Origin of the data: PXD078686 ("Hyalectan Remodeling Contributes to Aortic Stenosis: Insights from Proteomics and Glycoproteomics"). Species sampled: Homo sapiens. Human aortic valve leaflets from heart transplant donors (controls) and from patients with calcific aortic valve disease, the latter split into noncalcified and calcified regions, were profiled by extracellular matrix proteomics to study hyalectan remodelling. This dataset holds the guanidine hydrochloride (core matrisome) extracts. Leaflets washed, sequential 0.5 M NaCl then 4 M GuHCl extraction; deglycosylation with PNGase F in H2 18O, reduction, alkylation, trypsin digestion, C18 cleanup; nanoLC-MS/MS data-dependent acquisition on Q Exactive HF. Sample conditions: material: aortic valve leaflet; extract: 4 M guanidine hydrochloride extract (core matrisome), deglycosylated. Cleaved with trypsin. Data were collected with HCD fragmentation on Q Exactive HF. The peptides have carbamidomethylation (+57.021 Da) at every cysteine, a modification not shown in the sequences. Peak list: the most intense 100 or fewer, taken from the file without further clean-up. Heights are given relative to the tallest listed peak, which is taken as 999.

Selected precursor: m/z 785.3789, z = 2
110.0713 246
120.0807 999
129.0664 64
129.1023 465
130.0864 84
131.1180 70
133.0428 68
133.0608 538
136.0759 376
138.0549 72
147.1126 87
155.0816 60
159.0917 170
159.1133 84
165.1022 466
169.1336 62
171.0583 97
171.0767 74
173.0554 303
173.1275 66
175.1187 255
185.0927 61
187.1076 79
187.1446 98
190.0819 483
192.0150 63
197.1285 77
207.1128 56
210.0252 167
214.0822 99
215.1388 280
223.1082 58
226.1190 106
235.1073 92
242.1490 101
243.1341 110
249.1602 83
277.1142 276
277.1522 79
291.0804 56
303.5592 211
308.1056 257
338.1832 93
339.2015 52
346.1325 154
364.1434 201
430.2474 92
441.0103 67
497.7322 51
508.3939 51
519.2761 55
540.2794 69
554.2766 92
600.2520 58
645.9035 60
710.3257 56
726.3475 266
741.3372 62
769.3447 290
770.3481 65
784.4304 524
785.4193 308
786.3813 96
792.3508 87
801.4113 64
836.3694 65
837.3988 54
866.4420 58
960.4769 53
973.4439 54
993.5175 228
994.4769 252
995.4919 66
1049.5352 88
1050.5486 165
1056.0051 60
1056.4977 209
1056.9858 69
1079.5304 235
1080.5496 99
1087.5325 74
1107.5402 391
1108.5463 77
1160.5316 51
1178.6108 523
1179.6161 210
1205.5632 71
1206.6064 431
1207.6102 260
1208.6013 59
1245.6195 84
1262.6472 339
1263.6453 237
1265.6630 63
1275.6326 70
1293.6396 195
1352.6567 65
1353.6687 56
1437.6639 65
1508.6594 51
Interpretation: FCGTFRPGALVSSGN
Match confidence: high, 99%
Precursor error: +1.7 ppm; Intensity explained: 44%; Bonds covered: 8 of 14; From protein: Procollagen C-endopeptidase enhancer 2 (PCOLCE2, Q9UKZ9); Residues: 106-120; Species: Homo sapiens; Order not shown by the fragments: F1-C2, G3-R6, P7-A9
Peak annotations:
120.0807 → immonium F
133.0428 → immonium C(cam)
133.0608 → y1
173.0554 → y2-NH3
190.0819 → y2
226.1190 → internal-PGA
242.1490 → internal-GAL
277.1142 → y3
308.1056 → b2
339.2015 → internal-PGAL
346.1325 → y4-H2O
364.1434 → y4
497.7322 → b9++
554.2766 → b10++
769.3447 → b6
770.3481 → b6 isotope
801.4113 → y9
1107.5402 → b10
1108.5463 → b10 isotope
1178.6108 → a11
1179.6161 → a11 isotope
1206.6064 → b11
1207.6102 → b11 isotope
1245.6195 → y13-NH3
1262.6472 → y13
1263.6453 → y13 isotope
1275.6326 → b12-H2O
1293.6396 → b12